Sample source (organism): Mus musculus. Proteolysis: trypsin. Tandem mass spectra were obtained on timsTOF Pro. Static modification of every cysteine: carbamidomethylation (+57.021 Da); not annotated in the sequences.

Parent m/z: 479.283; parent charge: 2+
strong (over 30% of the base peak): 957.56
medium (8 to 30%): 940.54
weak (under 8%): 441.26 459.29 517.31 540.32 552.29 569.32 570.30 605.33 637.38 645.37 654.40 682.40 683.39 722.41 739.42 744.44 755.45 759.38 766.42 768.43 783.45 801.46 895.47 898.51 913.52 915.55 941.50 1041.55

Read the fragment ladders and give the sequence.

The precursor sits at m/z 479.283 with charge 2+, so the neutral mass is 956.551 Da.

y ions, from the C-terminus, starting at water plus a proton (19.018):
y(n) 517.31: +498.29 = an unread stretch
y(n) 645.37: +128.06 = Q
y(n) 744.44: +99.07 = V
y(n) 801.46: +57.02 = G
From the last y ion to the whole peptide (MH+): 156.10 = R

b ions, from the N-terminus, starting at a proton (1.007):
b(n) 441.26: +440.25 = an unread stretch
b(n) 569.32: +128.06 = Q
b(n) 682.40: +113.08 = L/I
b(n) 783.45: +101.05 = T
Going from the last b ion to the whole peptide (MH+ minus water): 156.10 = R

Assigned peptide RGVQQLTR, theoretical mass 956.552 Da. The mass differences alone cannot distinguish L from I.

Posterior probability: 99%
Annotation: {"y4": 517.31, "y5 +Q": 645.37, "y6 +V": 744.44, "y7 +G": 801.46, "b4": 441.26, "b5 +Q": 569.32, "b6 +L": 682.40, "b7 +T": 783.45, "b5-NH3": 552.29, "b7-NH3": 766.42, "a6": 654.40, "a7": 755.45, "p": 957.56}